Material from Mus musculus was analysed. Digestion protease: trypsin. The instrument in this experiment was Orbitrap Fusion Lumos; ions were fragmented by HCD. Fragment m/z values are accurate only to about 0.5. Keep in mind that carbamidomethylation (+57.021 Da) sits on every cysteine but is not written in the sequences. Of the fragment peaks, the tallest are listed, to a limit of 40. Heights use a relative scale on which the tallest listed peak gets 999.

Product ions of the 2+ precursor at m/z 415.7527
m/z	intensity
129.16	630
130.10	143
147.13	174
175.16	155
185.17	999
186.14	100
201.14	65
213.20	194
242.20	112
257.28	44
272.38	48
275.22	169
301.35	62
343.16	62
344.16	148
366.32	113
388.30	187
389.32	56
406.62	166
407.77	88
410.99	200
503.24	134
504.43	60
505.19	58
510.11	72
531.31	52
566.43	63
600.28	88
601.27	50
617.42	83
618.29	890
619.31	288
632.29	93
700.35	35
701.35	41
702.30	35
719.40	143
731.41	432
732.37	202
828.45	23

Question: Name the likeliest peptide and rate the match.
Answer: VIDDLKK
P(correct): 0.98
Next best: none close

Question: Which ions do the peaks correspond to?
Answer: {"147.13": "y1+ +K", "275.22": "y2+ +K", "388.30": "y3+ +L", "503.24": "y4+ +D", "618.29": "y5+ +D", "731.41": "y6+ +I", "366.32": "y6++", "213.20": "b2+ +VI", "129.16": "y1-H2O+", "257.28": "y2-H2O+", "600.28": "y5-H2O+", "185.17": "a2+", "406.62": "parent-H2O++", "389.32": "y3+ 13C", "504.43": "y4+ 13C", "619.31": "y5+ 13C", "732.37": "y6+ 13C"}